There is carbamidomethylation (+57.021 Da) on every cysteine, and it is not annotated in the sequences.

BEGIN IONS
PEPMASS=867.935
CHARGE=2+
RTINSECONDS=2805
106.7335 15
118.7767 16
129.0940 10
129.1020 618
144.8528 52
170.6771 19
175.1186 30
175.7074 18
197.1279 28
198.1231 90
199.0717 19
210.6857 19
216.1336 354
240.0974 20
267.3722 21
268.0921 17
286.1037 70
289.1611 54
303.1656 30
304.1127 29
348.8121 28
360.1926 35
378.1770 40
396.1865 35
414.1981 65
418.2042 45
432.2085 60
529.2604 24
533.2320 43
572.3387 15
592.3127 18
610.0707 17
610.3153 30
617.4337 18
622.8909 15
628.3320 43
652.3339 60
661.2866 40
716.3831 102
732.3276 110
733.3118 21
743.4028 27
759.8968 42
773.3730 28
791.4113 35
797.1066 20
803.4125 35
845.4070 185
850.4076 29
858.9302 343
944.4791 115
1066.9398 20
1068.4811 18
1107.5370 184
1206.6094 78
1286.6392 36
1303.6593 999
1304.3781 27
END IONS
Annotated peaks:
| m/z | ion |
|---|---|
| 175.1186 | y1 |
| 197.1279 | internal PV |
| 198.1231 | internal SK-H2O |
| 199.0717 | b2-H2O |
| 216.1336 | internal SK |
| 286.1037 | b3-H2O |
| 289.1611 | y2 |
| 303.1656 | internal SSK |
| 304.1127 | b3 |
| 360.1926 | internal PVY |
| 414.1981 | b4-H2O |
| 418.2042 | y3 |
| 432.2085 | b4 |
| 529.2604 | b5 |
| 533.2320 | y4 |
| 572.3387 | internal PVYVL |
| 610.3153 | b6-H2O |
| 628.3320 | b6 |
| 652.3339 | y11(2+) |
| 661.2866 | y5 |
| 716.3831 | y12(2+) |
| 732.3276 | y6 |
| 759.8968 | y13(2+) |
| 773.3730 | b7-H2O |
| 803.4125 | y14(2+) |
| 845.4070 | y7 |
| 858.9302 | precursor-H2O(2+) |
| 944.4791 | y8 |
| 1107.5370 | y9 |
| 1206.6094 | y10 |
| 1286.6392 | y11-NH3 |
| 1303.6593 | y11 |
Proposed sequence: ESSKPVYVLAQDENR
P(correct): 0.99
Chemical formula: C74H119N21O27 | Theoretical neutral mass: 1733.8584 Da | Bonds covered: 14 of 14 | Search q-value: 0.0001 | Protein match: Uncharacterized protein (AXG93_3102s1060, A0A176W869) | Position in protein: 217-231 | Taxon: Marchantia polymorpha | Measured neutral mass: 1733.855 Da

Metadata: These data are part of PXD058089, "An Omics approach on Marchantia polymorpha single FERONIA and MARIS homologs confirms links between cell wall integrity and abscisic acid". The sample analysed here came from Marchantia polymorpha. Recorded for this sample: run type: fraction series; material: thallus with rhizoids; pooled conditions: Tak-1, Tak-2, Mpfer-1, Mpmri-1; extract: strong cation exchange fractionation; fraction: SCX fraction 7. The sample was digested using trypsin. Instrument = Q Exactive Plus; fragmentation = HCD.